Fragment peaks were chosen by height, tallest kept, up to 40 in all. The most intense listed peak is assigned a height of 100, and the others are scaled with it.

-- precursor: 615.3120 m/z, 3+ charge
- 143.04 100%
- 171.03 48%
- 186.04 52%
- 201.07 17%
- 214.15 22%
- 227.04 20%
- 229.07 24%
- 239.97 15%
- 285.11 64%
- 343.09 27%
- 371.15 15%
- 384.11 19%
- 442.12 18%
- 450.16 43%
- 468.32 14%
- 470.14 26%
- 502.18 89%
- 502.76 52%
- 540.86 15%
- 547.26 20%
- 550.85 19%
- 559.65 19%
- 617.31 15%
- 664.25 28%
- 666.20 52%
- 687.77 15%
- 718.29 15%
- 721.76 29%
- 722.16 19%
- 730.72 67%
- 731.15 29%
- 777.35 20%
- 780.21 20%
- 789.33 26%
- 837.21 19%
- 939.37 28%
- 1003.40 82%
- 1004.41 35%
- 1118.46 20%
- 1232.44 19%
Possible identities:
1) GLNVEVNDPELVDM[Oxidation]RK (confidence 99%)
Modified residues: oxidation on M14 | Formula: C77H130N22O28S | Bonds covered: 11 of 15 | Measured neutral mass: 1842.914 Da
Fragment annotation:
- 143.04 100% a2+
- 171.03 48% b2+
- 186.04 52% ?
- 201.07 17% ?
- 214.15 22% ?
- 227.04 20% ?
- 229.07 24% ?
- 239.97 15% ?
- 285.11 64% b3+
- 343.09 27% ?
- 371.15 15% ?
- 384.11 19% b4+
- 442.12 18% ?
- 450.16 43% y3+
- 468.32 14% ?
- 470.14 26% b9++
- 502.18 89% y8++
- 502.76 52% ?
- 540.86 15% ?
- 547.26 20% y4-H2O+
- 550.85 19% y9-H2O++
- 559.65 19% y9++
- 617.31 15% ?
- 664.25 28% y5+
- 666.20 52% y11++
- 687.77 15% ?
- 718.29 15% ?
- 721.76 29% y12-H2O++
- 722.16 19% ?
- 730.72 67% y12++
- 731.15 29% ?
- 777.35 20% y6+
- 780.21 20% y13++
- 789.33 26% ?
- 837.21 19% y14++
- 939.37 28% ?
- 1003.40 82% y8+
- 1004.41 35% y8+ isotope
- 1118.46 20% y9+
- 1232.44 19% y10+

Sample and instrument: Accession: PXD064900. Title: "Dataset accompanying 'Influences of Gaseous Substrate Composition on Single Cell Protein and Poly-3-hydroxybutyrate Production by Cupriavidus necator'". The sample material stems from Cupriavidus necator H16. Conditions of this sample: strain: H16 (ATCC 17699); material: cell pellet; medium: defined minimal medium DSM 55 modified. The proteins were cleaved with trypsin. Tandem mass spectra were obtained on Orbitrap Fusion Lumos. Expect fragment mass errors of up to 0.5 m/z.